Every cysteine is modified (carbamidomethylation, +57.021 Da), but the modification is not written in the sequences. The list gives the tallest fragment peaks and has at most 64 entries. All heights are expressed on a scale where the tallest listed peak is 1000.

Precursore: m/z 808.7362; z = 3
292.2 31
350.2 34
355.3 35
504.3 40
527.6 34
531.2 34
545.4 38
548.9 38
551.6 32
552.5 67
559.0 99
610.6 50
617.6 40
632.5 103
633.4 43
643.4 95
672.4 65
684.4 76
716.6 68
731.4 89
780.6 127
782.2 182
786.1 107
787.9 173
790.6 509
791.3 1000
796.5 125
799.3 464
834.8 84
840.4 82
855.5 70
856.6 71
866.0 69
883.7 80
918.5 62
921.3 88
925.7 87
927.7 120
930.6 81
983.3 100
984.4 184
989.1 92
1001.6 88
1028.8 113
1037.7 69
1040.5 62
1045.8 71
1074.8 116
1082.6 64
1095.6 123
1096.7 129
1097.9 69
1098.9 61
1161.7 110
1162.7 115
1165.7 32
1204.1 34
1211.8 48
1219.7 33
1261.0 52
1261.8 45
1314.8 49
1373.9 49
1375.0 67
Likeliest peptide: LSPEEAESPGITMEITEELVNK(+8)
Certainty: 0.55
Also possible: none of these - 0.45
Measured neutral mass: 2423.187 Da
Fragment ions: 840.4 (y7) | 1082.6 (y9) | 1314.8 (y11) | 791.3 (y14++) | 1211.8 (b12) | 350.2 (y3-H2O) | 834.8 (y15++ or b16-H2O++)

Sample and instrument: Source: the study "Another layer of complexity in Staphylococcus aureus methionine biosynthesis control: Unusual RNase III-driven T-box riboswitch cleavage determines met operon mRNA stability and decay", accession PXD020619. This sample is of Staphylococcus aureus subsp. aureus str. Newman origin. The sample: strain: Newman; material: cells; medium: chemically defined medium without methionine; treatment: methionine addition after methionine deprivation; dose: 10 mM methionine. The enzyme used for digestion was trypsin. Low-resolution MS/MS; allow 0.5 m/z on fragment masses.